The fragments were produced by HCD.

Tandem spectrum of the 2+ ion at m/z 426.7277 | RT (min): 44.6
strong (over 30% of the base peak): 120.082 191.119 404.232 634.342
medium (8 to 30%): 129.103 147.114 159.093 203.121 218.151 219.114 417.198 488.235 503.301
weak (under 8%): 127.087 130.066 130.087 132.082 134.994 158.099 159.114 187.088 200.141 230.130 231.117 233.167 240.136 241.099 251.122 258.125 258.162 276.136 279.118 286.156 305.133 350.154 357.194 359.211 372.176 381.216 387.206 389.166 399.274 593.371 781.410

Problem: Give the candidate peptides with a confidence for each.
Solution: {"AFMVWAK": 0.99}

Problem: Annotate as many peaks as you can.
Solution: 147.114 [y1], 218.151 [y2], 404.232 [y3], 503.301 [y4], 634.342 [y5], 781.410 [y6], 219.114 [b2], 350.154 [b3], 129.103 [y1-18], 130.087 [y1-17], 200.141 [y2-18], 387.206 [y3-17], 191.119 [a2], 203.121 [internal MV-28], 230.130 [internal WA-28], 231.117 [internal MV], 251.122 [internal FM-28], 258.125 [internal WA], 258.162 [internal VW-28], 279.118 [internal FM], 286.156 [internal VW], 357.194 [internal VWA], 417.198 [internal MVW], 488.235 [internal MVWA], 120.082 [immonium F], 159.093 [immonium W]